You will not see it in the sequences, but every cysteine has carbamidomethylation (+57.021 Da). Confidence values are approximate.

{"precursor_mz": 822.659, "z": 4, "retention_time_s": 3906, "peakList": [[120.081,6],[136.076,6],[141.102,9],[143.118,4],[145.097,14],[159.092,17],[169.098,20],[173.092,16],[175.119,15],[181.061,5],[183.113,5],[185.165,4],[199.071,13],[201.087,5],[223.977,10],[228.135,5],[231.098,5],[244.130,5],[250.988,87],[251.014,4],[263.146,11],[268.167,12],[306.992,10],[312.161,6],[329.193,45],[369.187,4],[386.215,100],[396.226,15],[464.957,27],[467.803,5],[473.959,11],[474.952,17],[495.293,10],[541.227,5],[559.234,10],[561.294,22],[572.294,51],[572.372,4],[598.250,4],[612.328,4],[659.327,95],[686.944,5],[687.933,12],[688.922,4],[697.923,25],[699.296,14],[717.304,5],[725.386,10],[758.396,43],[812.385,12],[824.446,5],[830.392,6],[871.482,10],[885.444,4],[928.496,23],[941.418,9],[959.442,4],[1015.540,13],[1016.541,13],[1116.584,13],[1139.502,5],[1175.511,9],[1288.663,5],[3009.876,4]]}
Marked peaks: y4 386.215; y6 659.327; y5 572.294; y3 329.193; y7 758.396; y9 928.496; internal PA 169.098; immonium W 159.092; b2 173.092; internal PAVQ 396.226; y1 175.119; b8-H2O 699.296; a2 145.097; y10 isotope 1016.541; y11 1116.584; y10 1015.540; b9-H2O 812.385; internal PAV 268.167; b6 559.234; internal PAVQV 495.293; y8 871.482; internal PA-CO 141.102; b12 1175.511; b10-H2O 941.418; b9 830.392; internal VQ 228.135; b8 717.304; b3 244.130; y13 1288.663; internal AE 201.087; internal TE 231.098; b6-H2O 541.227; b7-H2O 598.250; b10 959.442; y4-NH3 369.187
Interpretation: TAAEGEGTLESEPAVQVTEVTATSGLVSWGPGR picked at isotope +1
How sure: 90%
Could also be: none found
Intensity explained: 66%
Cleavages seen: 18 of 32
Observed mass: 3286.607 Da (M+1 peak)
Residues whose order the peaks leave open: T1-A2, E4-E6, G7-T8, S11-E12, P13-V20, T21-A22, P31-G32

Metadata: In terms of species, the sample is from Homo sapiens. Proteins were digested with trypsin. MS2 fragmentation method: HCD.